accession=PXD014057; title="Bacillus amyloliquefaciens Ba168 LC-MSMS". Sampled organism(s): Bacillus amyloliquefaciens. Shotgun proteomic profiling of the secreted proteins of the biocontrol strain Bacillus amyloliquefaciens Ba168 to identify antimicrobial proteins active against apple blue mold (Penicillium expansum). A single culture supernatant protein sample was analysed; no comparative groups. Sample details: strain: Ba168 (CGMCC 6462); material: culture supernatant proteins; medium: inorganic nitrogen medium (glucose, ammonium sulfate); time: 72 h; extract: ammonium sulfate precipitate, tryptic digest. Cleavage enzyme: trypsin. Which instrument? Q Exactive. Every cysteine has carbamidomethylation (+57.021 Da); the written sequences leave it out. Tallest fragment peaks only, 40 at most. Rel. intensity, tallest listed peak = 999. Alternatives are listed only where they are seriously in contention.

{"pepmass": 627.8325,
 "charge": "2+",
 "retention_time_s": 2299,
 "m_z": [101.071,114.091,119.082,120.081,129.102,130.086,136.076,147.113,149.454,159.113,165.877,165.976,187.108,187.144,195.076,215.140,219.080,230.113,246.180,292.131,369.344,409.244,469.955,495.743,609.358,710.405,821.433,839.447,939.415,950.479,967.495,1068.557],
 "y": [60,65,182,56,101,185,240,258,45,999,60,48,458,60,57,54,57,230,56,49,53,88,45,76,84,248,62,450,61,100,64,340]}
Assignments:
  147.113 y(1) +K
  246.180 y(2) +V
  409.244 y(3) +Y
  609.358 y(5) +SL
  710.405 y(6) +T
  839.447 y(7) +E
  967.495 y(8) +Q
  1068.557 y(9) +T
  187.108 b(2) +SV
  129.102 y(1)-H2O
  130.086 y(1)-NH3
  821.433 y(7)-H2O
  950.479 y(8)-NH3
  159.113 a(2)
  230.113 internal-TQ
  101.071 imm. Q
  136.076 imm. Y
Peptide: SVTQETSLYVK
Assignment confidence: 0.99
Molecular formula: C55H91N13O20 | Share of listed intensity explained: 81% | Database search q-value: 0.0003 | Species: Bacillus amyloliquefaciens | Observed mass: 1253.650 Da | Residues the ladder does not order: S1-V2, S7-L8